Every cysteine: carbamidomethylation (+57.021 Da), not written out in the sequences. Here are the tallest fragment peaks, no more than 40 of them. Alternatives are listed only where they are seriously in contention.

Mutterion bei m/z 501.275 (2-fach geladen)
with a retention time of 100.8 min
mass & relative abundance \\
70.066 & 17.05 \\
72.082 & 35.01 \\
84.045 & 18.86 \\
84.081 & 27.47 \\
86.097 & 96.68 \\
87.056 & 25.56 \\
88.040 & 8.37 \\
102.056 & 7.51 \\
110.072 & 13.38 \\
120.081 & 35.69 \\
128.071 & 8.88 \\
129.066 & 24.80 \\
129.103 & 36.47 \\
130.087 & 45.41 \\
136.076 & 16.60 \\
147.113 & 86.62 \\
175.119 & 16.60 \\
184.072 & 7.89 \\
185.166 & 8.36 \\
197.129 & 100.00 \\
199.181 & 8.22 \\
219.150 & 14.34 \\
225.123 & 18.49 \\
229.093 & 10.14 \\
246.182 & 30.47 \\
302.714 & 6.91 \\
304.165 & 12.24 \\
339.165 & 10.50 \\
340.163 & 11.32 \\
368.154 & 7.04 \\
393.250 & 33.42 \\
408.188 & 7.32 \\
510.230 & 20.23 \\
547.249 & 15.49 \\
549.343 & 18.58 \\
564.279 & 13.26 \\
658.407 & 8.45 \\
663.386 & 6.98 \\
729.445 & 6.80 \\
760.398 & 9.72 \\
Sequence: (-17.03)-QINNGVFVK
Reliability: 0.99
Modifications: cyclisation to pyroglutamate on the N-terminus | Molecular formula: C46H72N12O13 | Matched intensity: 75% | Backbone bonds with an ion: 7 of 8 | Protein: Large ribosomal subunit protein uL30 (rpl-7, O01802) | Taxon: Caenorhabditis elegans | Neutral mass: 1000.535 Da | Order not shown by the fragments: Q1-I2
Peak identities:
a2 197.13
imm. L/I 86.10
y1 147.11
y1-NH3 130.09
y1-H2O 129.10
imm. F 120.08
imm. V 72.08
y3 393.25
y2 246.18
imm. K-NH3 84.08
imm. N 87.06
b5 510.23
a1 84.05
y5 549.34
b2 225.12
int GVF 304.17
b3 339.17
int NN 229.09
y7-NH3 760.40
y6 663.39

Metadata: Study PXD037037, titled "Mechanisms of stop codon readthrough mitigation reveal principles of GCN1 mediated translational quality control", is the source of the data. Organisms in this study: Caenorhabditis elegans and Homo sapiens. Enzymatic digestion was performed using trypsin. Data were collected with HCD fragmentation on Q Exactive HF.